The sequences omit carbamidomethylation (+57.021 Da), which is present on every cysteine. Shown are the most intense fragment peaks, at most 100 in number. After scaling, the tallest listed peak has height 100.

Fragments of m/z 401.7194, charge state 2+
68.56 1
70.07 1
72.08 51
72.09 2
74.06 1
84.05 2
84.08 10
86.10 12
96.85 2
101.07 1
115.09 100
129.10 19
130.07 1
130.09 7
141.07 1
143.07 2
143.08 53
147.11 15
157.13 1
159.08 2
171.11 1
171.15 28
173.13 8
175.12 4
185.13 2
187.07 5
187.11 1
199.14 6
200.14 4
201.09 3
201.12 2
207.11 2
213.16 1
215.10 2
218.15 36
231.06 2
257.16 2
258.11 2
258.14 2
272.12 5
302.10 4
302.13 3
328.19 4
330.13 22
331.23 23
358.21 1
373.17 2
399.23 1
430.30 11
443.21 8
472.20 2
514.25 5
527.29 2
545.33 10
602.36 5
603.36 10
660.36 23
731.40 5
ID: AADDVLAK (near certain)
PTMs: none | Chemical formula: C34H59N9O13 | Calculated mass: 801.4232 Da | Matched intensity: 81% | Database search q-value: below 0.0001 | Source protein: UspA domain-containing protein (PA3309, Q9HYT5) | Observed mass: 801.424 Da | Order not fixed by the main ion series: none
Assigned peaks: 72.08: imm(V) | 84.08: imm(K-NH3) | 86.10: imm(L/I) | 115.09: a_2 | 129.10: y_1-H2O | 130.09: y_1-NH3 | 143.08: b_2 | 147.11: y_1 | 157.13: LA-CO internal | 159.08: AD-CO internal | 185.13: LA internal | 187.07: AD internal | 187.11: DV-CO internal | 200.14: y_2-H2O | 201.12: y_2-NH3 | 213.16: VL internal | 215.10: DV internal | 218.15: y_2 | 231.06: DD internal | 258.11: b_3 | 302.10: ADD internal | 328.19: DVL internal | 330.13: DDV internal | 331.23: y_3 | 399.23: DVLA internal | 430.30: y_4 | 443.21: DDVL internal | 472.20: b_5 | 545.33: y_5 | 660.36: y_6 | 731.40: y_7

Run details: This one is from Pseudomonas aeruginosa PAO1. Sample conditions: strain: PAO1; material: cell lysate; medium: iron-starvation medium. Peptides were produced with trypsin as the protease. The peptides were measured on Q Exactive.